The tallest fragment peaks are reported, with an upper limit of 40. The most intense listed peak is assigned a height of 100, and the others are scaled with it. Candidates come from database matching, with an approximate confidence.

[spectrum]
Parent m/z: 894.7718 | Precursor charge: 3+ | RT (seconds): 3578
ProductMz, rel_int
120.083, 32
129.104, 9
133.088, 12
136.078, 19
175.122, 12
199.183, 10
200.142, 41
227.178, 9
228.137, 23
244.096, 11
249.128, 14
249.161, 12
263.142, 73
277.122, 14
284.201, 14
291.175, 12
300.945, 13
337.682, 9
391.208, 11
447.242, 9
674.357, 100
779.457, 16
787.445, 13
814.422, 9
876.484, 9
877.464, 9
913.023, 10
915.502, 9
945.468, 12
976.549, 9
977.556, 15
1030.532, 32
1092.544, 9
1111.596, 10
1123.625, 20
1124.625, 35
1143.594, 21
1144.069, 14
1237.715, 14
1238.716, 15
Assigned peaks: [(175.122, "y1 +R"), (674.357, "y6"), (337.682, "y6 2+"), (787.445, "y7 +L"), (915.502, "y8 +Q"), (1030.532, "y9 +D"), (228.137, "b2 +NI"), (200.142, "a2"), (136.078, "immonium Y")]
Candidates, best first:
1. NIYSMTASELEENGIDQLPSDLSR, probability 90%
Modifications: none
Molecular formula: C112H180N30O44S
Theoretical neutral mass: 2681.2490 Da
Precursor mass error: +16.6 ppm
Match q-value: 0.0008
From protein: Glutamine synthetase (glnA, A0A1D2LWE1)
Organism: Brochothrix thermosphacta
Order taken from the database: N1-I2, Y3-I15, P19-S23

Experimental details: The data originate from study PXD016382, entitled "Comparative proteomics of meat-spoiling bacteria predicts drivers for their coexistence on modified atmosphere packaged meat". The sample: material: bacterial cells; medium: meat simulation medium; time: exponential growth phase. Digest: trypsin. Run on Q Exactive HF-X, fragmented with HCD.